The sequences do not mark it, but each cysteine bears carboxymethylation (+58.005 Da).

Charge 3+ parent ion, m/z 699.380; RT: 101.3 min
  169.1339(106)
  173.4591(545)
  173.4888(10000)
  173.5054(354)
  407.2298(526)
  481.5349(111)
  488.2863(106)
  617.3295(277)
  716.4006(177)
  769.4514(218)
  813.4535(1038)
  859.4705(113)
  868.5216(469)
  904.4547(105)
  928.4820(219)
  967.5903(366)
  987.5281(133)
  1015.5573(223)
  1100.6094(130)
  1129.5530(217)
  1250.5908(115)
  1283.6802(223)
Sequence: KLGILDEVVNSDPVEEAIR
How sure: 0.90
Elemental formula: C91H154N24O32
Calculated monoisotopic mass: 2095.1161 Da
Bonds covered: 8 of 18
Neutral mass: 2095.118 Da
Stretches of unproven order: K1-E7, N10-S11, E16-R19
Annotation:
- y7++, 407.2298
- y4, 488.2863
- y5, 617.3295
- y6, 716.4006
- b7, 769.4514
- y7, 813.4535
- b8, 868.5216
- y8, 928.4820
- b9, 967.5903
- y10, 1129.5530

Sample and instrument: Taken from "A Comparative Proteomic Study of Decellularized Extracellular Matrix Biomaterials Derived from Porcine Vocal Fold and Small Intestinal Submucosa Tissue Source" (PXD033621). The analysed material came from Sus scrofa. Conditions of this sample: material: vocal fold; treatment: native (not decellularized). The sample was digested using trypsin. The mass spectrometer used for acquisition was Orbitrap Fusion.